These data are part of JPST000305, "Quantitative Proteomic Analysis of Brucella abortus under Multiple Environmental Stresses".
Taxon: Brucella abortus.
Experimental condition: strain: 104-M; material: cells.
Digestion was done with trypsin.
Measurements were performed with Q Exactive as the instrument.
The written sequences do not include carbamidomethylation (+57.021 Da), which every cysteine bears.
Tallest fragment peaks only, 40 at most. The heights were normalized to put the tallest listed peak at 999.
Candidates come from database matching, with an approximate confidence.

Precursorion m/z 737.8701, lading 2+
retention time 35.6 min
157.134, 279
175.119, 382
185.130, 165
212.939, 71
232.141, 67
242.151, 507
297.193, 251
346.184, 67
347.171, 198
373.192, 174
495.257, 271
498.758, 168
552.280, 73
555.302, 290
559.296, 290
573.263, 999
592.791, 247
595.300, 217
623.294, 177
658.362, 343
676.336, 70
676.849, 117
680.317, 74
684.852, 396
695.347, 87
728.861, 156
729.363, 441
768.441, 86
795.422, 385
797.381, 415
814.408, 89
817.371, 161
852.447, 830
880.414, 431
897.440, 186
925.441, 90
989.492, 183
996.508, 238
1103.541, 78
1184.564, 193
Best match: (pyro)-QFINHGHVNVNGR
Certainty: 99%
Calculated monoisotopic mass: 1473.7225 Da; Precursor error: +2.1 ppm; Intensity explained: 42%; Bond coverage: 9 of 12; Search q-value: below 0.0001; Protein's organism: Brucella abortus; Residues the ladder does not order: Q1-I3, N9-V10
Assignments:
157.134, 279 "?"
175.119, 382 "y1"
185.130, 165 "?"
212.939, 71 "?"
232.141, 67 "y2"
242.151, 507 "?"
297.193, 251 "?"
346.184, 67 "y3"
347.171, 198 "?"
373.192, 174 "?"
495.257, 271 "y9 2+"
498.758, 168 "?"
552.280, 73 "y10 2+"
555.302, 290 "?"
559.296, 290 "y5"
573.263, 999 "?"
592.791, 247 "?"
595.300, 217 "a5"
623.294, 177 "b5"
658.362, 343 "y6"
676.336, 70 "?"
676.849, 117 "?"
680.317, 74 "b6"
684.852, 396 "?"
695.347, 87 "?"
728.861, 156 "precursor-H2O 2+"
729.363, 441 "precursor-NH3 2+"
768.441, 86 "?"
795.422, 385 "y7"
797.381, 415 "?"
814.408, 89 "?"
817.371, 161 "b7"
852.447, 830 "y8"
880.414, 431 "?"
897.440, 186 "?"
925.441, 90 "?"
989.492, 183 "y9"
996.508, 238 "?"
1103.541, 78 "y10"
1184.564, 193 "?"